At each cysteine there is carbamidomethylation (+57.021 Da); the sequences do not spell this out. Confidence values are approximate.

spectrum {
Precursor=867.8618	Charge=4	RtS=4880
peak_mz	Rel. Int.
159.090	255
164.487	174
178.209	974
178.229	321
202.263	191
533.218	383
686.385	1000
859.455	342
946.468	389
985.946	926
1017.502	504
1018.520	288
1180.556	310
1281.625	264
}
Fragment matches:
mz,ion
686.385,y5
946.468,y7 +EM
1017.502,y8 +A
1180.556,y9 +Y
1281.625,y10 +T
985.946,y16^2+
533.218,internal-PCFQ
159.090,Imm-W
Peptide: GCQDFGWDPCFQPDGYEQTYAEMPK[GG]AEK (prob. 55%)
Precursor neutral mass: 3467.418 Da

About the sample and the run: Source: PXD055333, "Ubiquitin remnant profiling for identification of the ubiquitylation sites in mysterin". Sample source (organism): Homo sapiens. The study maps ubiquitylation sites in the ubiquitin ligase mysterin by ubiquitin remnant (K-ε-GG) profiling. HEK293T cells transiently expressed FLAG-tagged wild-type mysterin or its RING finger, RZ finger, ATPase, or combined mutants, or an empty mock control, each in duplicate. Recorded for this sample: strain: HEK293T; material: cells; genotype: mysterin RING finger mutant (H4014N) overexpression; extract: K-ε-GG ubiquitin remnant peptide enrichment. Enzyme: trypsin. The mass spectrometer used was Orbitrap Fusion Lumos, with HCD as the fragmentation method.